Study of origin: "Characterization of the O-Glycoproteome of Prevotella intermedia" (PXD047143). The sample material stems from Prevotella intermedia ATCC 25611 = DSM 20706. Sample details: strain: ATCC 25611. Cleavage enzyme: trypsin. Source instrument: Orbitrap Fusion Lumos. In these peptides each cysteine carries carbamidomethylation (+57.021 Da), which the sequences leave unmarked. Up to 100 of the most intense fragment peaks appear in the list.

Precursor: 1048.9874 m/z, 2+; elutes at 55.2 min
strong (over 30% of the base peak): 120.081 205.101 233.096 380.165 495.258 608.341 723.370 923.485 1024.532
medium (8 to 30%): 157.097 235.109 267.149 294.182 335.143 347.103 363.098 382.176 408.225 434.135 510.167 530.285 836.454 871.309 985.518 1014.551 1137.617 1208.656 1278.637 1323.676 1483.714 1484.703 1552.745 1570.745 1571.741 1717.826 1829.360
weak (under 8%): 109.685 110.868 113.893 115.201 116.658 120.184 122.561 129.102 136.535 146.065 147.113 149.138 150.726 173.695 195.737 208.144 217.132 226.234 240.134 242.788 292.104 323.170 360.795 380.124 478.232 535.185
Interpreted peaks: 147.113 y1 +K; 294.182 y2 +F; 408.225 y3 +N; 495.258 y4 +S; 608.341 y5 +L; 723.370 y6 +D; 836.454 y7 +L; 923.485 y8 +S; 1024.532 y9 +T; 1137.617 y10 +I; 1208.656 y11 +A; 1323.676 y12 +D; 1483.714 y13 +C; 1570.745 y14 +S; 1717.826 y15 +F; 233.096 b2 +TM; 380.165 b3 +F; 129.102 y1-H2O; 478.232 y4-NH3; 1552.745 y14-H2O; 871.309 b7-H2O; 205.101 a2; 235.109 internal FS; 347.103 internal CDA; 363.098 internal SCD; 382.176 internal FFS; 434.135 internal SCDA; 510.167 internal FSCD; 120.081 F immonium; 1571.741 y14 M+1
Possible sequences:
- TMFFSCDAITSLDLSNFK	0.99
Molecular formula: C93H141N21O30S2 | Calculated mass: 2095.9595 Da | Error: +0.4 ppm | Explained intensity: 76% | Bond coverage: 16 of 17 | Observed mass: 2095.960 Da